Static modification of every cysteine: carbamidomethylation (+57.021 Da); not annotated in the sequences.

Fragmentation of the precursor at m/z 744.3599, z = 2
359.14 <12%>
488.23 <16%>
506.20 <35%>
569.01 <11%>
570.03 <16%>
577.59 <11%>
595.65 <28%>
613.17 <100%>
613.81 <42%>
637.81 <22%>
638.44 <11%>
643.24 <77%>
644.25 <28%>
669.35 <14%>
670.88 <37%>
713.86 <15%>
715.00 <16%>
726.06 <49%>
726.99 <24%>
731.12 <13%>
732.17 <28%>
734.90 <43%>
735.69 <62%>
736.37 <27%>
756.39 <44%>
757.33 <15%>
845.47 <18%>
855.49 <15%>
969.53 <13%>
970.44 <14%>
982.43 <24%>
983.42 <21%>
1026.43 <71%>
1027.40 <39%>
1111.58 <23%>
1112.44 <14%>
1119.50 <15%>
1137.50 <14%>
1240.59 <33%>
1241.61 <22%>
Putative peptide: FDAQGNVIHEETK
Estimated probability: 99%
Alternatives: none close
Molecular formula: C64H98N18O23 | Mass error: +0.0 ppm | Share of listed intensity explained: 65% | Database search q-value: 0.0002 | Precursor neutral mass: 1486.705 Da | Order taken from the database: A3-Q4, T12-K13
Labelled peaks:
613.17  y11^2+
643.24  y5
1026.43  y9
735.69  p-18^2+
756.39  y6
1027.40  y9 isotope
670.88  y12^2+
506.20  y4
1240.59  b11
644.25  y5 isotope
732.17  b7
982.43  b9
1111.58  b10
1241.61  b11 isotope
845.47  b8
488.23  y4-18
757.33  y6 isotope
855.49  y7
1137.50  y10-17
1112.44  b10 isotope
969.53  y8
359.14  y3-18

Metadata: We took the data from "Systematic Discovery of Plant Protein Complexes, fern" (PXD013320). Sample source (organism): Ceratopteris richardii. Conditions of this sample: run type: fraction series; material: frond extract; extract: native extract, size exclusion chromatography. Proteolytic enzyme: trypsin. Spectrometer: Orbitrap Fusion. The fragment scans are low resolution (about ±0.5 m/z).